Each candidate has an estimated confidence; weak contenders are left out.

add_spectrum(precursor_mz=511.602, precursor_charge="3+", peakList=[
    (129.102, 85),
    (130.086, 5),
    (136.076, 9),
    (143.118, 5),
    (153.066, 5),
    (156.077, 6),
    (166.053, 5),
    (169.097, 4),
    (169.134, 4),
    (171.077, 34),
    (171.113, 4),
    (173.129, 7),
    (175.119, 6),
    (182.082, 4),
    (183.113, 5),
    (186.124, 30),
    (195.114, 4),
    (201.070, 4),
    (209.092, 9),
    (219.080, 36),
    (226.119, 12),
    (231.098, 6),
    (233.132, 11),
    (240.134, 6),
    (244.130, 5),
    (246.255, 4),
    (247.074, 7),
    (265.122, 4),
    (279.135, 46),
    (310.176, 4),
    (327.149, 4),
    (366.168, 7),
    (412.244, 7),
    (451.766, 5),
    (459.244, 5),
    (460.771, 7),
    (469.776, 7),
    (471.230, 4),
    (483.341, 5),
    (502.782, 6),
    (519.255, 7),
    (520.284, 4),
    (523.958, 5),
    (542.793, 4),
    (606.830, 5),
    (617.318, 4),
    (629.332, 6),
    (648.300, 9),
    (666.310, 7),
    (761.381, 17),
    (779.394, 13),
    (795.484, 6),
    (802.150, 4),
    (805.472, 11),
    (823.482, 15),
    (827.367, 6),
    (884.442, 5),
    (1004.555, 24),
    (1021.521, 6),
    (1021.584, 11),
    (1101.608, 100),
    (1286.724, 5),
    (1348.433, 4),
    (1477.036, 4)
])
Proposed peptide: DMGKPPVRGKTSPY (0.90)
PTMs: none | Molecular formula: C67H109N19O20S | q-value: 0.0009 | Protein: High mobility group protein 1.2 (hmg-1.2, Q09390) | Observed mass: 1531.784 Da | Termini: one end was not made by the enzyme | Order taken from the database: D1-M2, G3-K4, P6-T11
Peak labels:
y10+ 1101.608
y2+ 279.135
a2+ 219.080
y9+ 1004.555
imm Y 136.076
b2+ 247.074
y3+ 366.168
y9++ 502.782
y12+ 1286.724
y1+ 182.082
y10-NH3++ 542.793

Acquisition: Biological source: Caenorhabditis elegans. The sample: strain: syp-4::ha(ie29); gfp::cosa-1(meIs8); genotype: HA-tagged SYP-4, GFP-tagged COSA-1; material: meiotic nuclei from germline; time: young adult (48 hours after L1); medium: peptone-enriched nematode growth medium with E. coli OP50; treatment: bait: anti-HA antibody (SYP-4::HA); extract: anti-HA immunoprecipitation, in-gel digestion. Cleaved with chymotrypsin.